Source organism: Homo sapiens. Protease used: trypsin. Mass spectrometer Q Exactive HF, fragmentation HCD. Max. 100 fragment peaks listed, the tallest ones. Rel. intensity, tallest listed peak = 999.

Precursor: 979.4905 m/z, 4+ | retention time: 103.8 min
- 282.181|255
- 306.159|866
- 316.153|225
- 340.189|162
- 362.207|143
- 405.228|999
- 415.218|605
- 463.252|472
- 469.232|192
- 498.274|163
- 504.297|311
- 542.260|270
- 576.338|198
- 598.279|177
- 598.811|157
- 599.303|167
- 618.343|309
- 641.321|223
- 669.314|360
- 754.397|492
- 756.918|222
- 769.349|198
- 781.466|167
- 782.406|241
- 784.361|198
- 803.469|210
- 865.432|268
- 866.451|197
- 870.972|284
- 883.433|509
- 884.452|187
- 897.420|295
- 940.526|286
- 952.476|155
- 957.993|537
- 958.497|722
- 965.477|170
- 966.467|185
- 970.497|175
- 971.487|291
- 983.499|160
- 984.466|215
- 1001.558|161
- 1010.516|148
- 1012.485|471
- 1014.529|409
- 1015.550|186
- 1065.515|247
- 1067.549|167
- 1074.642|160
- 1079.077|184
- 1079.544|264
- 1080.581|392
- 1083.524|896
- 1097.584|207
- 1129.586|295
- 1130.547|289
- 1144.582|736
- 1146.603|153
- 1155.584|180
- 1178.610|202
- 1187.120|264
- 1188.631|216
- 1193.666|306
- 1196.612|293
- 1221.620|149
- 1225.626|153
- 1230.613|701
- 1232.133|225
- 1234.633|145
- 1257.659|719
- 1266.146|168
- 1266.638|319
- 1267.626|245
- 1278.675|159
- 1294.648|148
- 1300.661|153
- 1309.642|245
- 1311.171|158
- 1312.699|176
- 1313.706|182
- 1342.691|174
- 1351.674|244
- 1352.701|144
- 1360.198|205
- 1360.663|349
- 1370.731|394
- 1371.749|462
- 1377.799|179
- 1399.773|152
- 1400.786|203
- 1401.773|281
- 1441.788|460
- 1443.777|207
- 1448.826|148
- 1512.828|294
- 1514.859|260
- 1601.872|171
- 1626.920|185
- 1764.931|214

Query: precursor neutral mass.
Neutral mass: 3913.933 Da; formula: (m/z − 1.00728) × 4.

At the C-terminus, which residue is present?
Lysine (K)

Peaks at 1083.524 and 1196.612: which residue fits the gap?
The separation is 113.088, consistent with leucine or isoleucine (L/I) at residue mass 113.084.

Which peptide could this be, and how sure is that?
VSLDPELEEALTSASDTELC[+71.0371]DLAAILGM[+15.9949]HNLITNTK 90%

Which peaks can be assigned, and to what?
282.18: b3-H2O+
316.15: SLD internal
340.19: PEL internal
362.21: y3+
415.22: b4+
463.25: y4+
469.23: PELE internal
576.34: y5+
641.32: b6+
669.31: PELEEA internal
754.40: b7+
756.92: y14++
803.47: y7+
865.43: b8-H2O+
870.97: y16++
883.43: b8+
940.53: y8+
957.99: y17++
958.50: y17++ M+1
1012.49: b9+
1014.53: y18++
1065.52: b10-H2O+
1079.08: y19++
1080.58: y10-CH4SO+
1083.52: b10+
1097.58: y20-CH4SO++
1129.59: y20++
1144.58: y10+
1178.61: b11-H2O+
1193.67: y11-CH4SO+
1196.61: b11+
1221.62: y22-H2O++
1230.61: y22++
1257.66: y11+
1266.15: y23++
1266.64: y23++ M+1
1300.66: y24-H2O++
1309.64: y24++
1351.67: y25-NH3++
1370.73: y12+
1441.79: y13+
1448.83: y14-CH4SO+
1512.83: y14+